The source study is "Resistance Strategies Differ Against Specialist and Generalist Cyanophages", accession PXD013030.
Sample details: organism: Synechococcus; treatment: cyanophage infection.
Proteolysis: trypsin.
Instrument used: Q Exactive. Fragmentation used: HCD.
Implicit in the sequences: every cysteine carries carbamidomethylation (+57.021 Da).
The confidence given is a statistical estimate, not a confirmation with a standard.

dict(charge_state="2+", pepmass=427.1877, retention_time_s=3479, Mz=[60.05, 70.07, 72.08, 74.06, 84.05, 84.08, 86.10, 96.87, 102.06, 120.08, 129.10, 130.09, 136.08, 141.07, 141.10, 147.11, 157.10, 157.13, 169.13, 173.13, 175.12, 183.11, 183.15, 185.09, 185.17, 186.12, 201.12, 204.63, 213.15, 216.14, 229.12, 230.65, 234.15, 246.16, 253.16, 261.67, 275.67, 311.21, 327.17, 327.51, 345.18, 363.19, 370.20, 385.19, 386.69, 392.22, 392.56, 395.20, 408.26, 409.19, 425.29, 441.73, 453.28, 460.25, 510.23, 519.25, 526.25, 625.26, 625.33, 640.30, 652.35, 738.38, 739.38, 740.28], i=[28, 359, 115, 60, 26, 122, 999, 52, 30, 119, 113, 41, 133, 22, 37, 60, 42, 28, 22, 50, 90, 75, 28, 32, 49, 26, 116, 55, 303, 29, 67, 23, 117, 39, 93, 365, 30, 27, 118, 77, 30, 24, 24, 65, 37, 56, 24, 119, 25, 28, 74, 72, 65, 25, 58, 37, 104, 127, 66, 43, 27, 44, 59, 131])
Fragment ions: imm(L/I) (86.10); imm(Y) (136.08); y6 (740.28); y5 (625.26); y3 (395.20); a2 (201.12); y1 (175.12); b2 (229.12); y4 (510.23)
What it could be:
#1 LDDDGYR - 99%
Chemical formula: C35H52N10O15 | Calculated monoisotopic mass: 852.3614 Da | Error: -0.6 ppm | Cleavages seen: 5 of 6 | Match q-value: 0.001 | Measured neutral mass: 852.361 Da